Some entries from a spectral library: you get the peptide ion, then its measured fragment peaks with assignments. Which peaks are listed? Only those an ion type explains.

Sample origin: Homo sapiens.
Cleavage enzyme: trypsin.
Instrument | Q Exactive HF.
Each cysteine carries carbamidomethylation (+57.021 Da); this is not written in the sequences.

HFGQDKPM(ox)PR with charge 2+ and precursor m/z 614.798
1) 110.071, 10000 immonium H
2) 175.120, 2507 y1
3) 257.138, 7765 a2
4) 285.134, 6439 b2
5) 516.263, 1225 y4
6) 580.355, 2870 y5-CH4SO
7) 585.243, 1613 b5
8) 644.349, 1381 y5
9) 742.366, 2549 y6-NH3
10) 759.372, 1269 y6
11) 870.425, 1476 y7-NH3
12) 880.463, 8059 y8-CH4SO
13) 944.458, 2771 y8
14) 1091.514, 1426 y9
Conf.: 99%

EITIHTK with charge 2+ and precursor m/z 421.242
1) 110.071, 4583 immonium H
2) 147.113, 1228 y1
3) 211.119, 268 internal-HT-CO
4) 215.139, 10000 a2
5) 225.123, 845 b2-H2O
6) 239.114, 3467 internal-HT
7) 243.133, 590 b2
8) 248.161, 3186 y2
9) 251.150, 1277 internal-IH
10) 291.173, 579 y5-H2O++
11) 300.179, 1620 y5++
12) 326.171, 1604 b3-H2O
13) 352.198, 3870 internal-TIH
14) 356.720, 314 y6++
15) 385.219, 7075 y3
16) 412.238, 1234 precursor-H2O++
17) 453.246, 1230 internal-TIHT
18) 498.303, 2051 y4
19) 576.313, 283 b5-H2O
20) 599.351, 7251 y5
21) 677.358, 179 b6-H2O
22) 712.433, 352 y6
Conf.: 99%

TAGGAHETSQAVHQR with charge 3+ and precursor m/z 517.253
1) 110.071, 3918 immonium H
2) 145.097, 10000 a2
3) 173.093, 3560 b2
4) 175.119, 1799 y1
5) 209.105, 796 internal-AH
6) 220.622, 1230 y3++
7) 267.109, 1088 internal-HE
8) 270.158, 569 y4++
9) 303.178, 1317 y2
10) 323.146, 1799 internal-GGAH
11) 440.237, 4463 y3
12) 459.895, 1429 y13+++
13) 511.244, 865 precursor-H2O+++
14) 539.307, 2944 y4
15) 610.346, 2722 y5
16) 680.821, 1042 y13-NH3++
17) 738.407, 742 y6
18) 825.427, 1173 y7
19) 926.478, 3215 y8
20) 1055.517, 2747 y9
21) 1192.580, 1810 y10
22) 1377.662, 5078 y13
23) 1448.707, 1428 y14
Conf.: 99%

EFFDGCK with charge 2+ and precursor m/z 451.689
1) 120.081, 10000 immonium F
2) 147.113, 5094 y1
3) 249.124, 2860 a2
4) 277.119, 1121 b2
5) 364.165, 1968 y3
6) 479.192, 1912 y4
7) 626.261, 1699 y5
Conf.: 98%

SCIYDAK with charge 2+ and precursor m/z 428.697
1) 129.102, 7847 y1-H2O
2) 133.044, 806 immonium C(cam)
3) 136.075, 1980 immonium Y
4) 147.113, 5845 y1
5) 218.150, 10000 y2
6) 220.075, 2773 a2
7) 248.070, 6089 b2
8) 333.177, 3450 y3
9) 392.180, 2571 internal-IYD
10) 496.239, 6343 y4
11) 609.325, 5396 y5
12) 769.354, 1116 y6
Conf.: 99%

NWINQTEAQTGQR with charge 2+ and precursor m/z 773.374
1) 159.092, 2296 immonium W
2) 175.119, 1710 y1
3) 243.108, 806 internal-NQ
4) 273.135, 9404 a2
5) 301.130, 6519 b2
6) 360.200, 1066 y3
7) 414.213, 2947 b3
8) 461.246, 1403 y4
9) 589.305, 1550 y5
10) 660.342, 2815 y6
11) 789.382, 2491 y7
12) 890.436, 4438 y8
13) 1018.490, 2213 y9
14) 1132.532, 10000 y10
15) 1228.598, 850 y11-NH3
16) 1245.616, 4541 y11
Conf.: 99%